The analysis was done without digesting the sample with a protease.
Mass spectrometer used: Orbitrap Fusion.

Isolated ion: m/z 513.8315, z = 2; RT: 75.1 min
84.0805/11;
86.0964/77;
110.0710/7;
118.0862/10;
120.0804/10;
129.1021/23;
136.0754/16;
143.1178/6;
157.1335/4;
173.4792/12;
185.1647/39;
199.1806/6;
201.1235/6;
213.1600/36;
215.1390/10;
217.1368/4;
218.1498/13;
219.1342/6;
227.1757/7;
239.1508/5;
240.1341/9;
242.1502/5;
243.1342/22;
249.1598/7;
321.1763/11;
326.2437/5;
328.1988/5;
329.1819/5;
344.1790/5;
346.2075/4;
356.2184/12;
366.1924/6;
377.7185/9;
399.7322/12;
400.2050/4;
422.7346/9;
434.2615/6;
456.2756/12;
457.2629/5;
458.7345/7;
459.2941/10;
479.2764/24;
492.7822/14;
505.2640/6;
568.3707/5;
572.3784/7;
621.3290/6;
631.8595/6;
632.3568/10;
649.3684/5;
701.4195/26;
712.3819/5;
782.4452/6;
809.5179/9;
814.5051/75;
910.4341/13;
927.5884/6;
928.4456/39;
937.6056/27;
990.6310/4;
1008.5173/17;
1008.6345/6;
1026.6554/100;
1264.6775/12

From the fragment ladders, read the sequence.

Taking the precursor at m/z 513.8315 with its charge of 2+, we get a neutral mass of 1025.648 Da.

Series: y; read from: C-terminus; start: water plus a proton (19.018):
y2 218.1498: +199.1320 = a gap (could be A + K, in either order)
y3 346.2075: +128.0577 = Q
y4 459.2941: +113.0866 = L/I
y5 572.3784: +113.0843 = L/I
y6 701.4195: +129.0411 = E
y7 814.5051: +113.0856 = L/I
y8 927.5884: +113.0833 = L/I
From the last y ion to the whole peptide (MH+): 99.07 = V

b-ion ladder, read starting at the N-terminus, from a single proton (1.007):
b2 213.1600: +212.1527 = a gap (could be L/I + V, in either order)
b3 326.2437: +113.0837 = L/I
b5 568.3707: +242.1270 = a gap (could be E + L/I, or K + N, in either order)
b7 809.5179: +241.1472 = a gap (could be L/I + Q, in either order)
b8 937.6056: +128.0877 = K
MH+ less water exceeds the last b ion by 71.04, corresponding to A

Calculated mass 1025.648 Da; matched peptide VLIEILQKA. Caveat: nothing in these steps tells L from I.

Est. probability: 99%
Assignments:
parent: 1026.6554
imm L/I: 86.0964
y_7: 814.5051
a_2: 185.1647
b_2: 213.1600
b_8: 937.6056
y_6: 701.4195
y_2: 218.1498
int(LIE): 356.2184
imm K-NH3: 84.0805
y_4: 459.2941
b_7: 809.5179
y_5: 572.3784
y_8: 927.5884
y_2-NH3: 201.1235
y_3-H2O: 328.1988
b_5: 568.3707
y_3-NH3: 329.1819
b_3: 326.2437
y_3: 346.2075